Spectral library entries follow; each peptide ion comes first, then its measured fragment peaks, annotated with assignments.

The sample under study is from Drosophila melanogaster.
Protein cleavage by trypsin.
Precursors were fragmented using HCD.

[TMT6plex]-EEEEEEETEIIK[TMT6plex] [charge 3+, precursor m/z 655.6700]
102.06 61 imm(E)
106.10 3
110.07 3
136.08 7
138.59 3
140.07 5
143.12 4
159.09 4
167.08 11
168.07 5
170.04 4
175.12 11
176.16 6
185.09 9
188.16 6
195.08 23
197.13 5
199.18 4
203.10 10 int(ET-CO)
213.09 22 int(ET-H2O)
215.14 6
223.07 6
230.17 55 cleaved tag
230.18 5
231.10 17 int(ET)
241.08 40 int(EE-H2O)
246.16 4
248.18 4
259.09 14 int(EE)
306.11 4
324.12 8
331.22 8 a1
331.25 4
342.13 6
352.11 7
359.21 22 b1
359.25 4 y1-NH3
370.12 4
375.27 6
376.28 100 y1
460.26 9 a2
488.26 30 b2
488.36 6
489.36 91 y2
560.28 3
589.30 20 a3
602.44 28 y3
616.30 3
617.30 54 b3
713.48 6 y4-H2O
718.35 23 a4
728.33 3 b4-H2O
731.49 10 y4
746.34 58 b4
847.39 20 a5
857.37 4 b5-H2O
874.38 3
875.38 60 b5
976.43 17 a6
986.42 4 b6-H2O
1004.43 33 b6
1105.48 5 a7
1133.47 13 b7
1216.51 6 b8-H2O
Conf.: 99%

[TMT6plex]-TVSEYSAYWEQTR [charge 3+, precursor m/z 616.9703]
112.09 2 imm(R-NH3)
113.07 2
116.07 2
119.05 6
132.08 4
136.08 100 imm(Y)
158.09 5 y1-NH3
159.09 24 imm(W)
170.06 5
175.12 13 y1
176.16 1
191.08 6
199.07 2 int(SE-H2O)
207.11 3
212.10 2
216.07 2
216.10 2
217.08 1 int(SE)
223.11 1 int(YS-CO)
227.86 2
230.17 6 cleaved tag
233.09 5 int(YS-H2O)
240.10 2
251.10 1 int(YS)
259.14 6 y2-NH3
276.17 5 y2
299.10 2
303.22 2 a1
304.13 1
316.13 3 int(WE)
322.16 4 int(YW-CO)
331.22 8 b1
350.15 3 int(YW)
369.19 2
370.17 1
386.22 2 y3-H2O
387.20 3 y3-NH3
402.29 3 a2
404.23 11 y3
430.29 12 b2
489.33 2 a3
492.36 3
499.31 9 b3-H2O
515.26 3 y4-H2O
517.32 18 b3
533.27 19 y4
600.36 2
628.35 6 b4-H2O
646.36 41 b4
685.30 2
702.32 2 y5-NH3
719.35 26 y5
772.41 2
781.43 4 a5
809.43 10 b5
868.46 3 a6
878.45 12 b6-H2O
882.41 14 y6
896.46 11 b6
949.48 3 b7-H2O
953.45 4 y7
967.50 4 b7
1040.48 3 y8
1041.48 4 y8 isotope
Conf.: 99%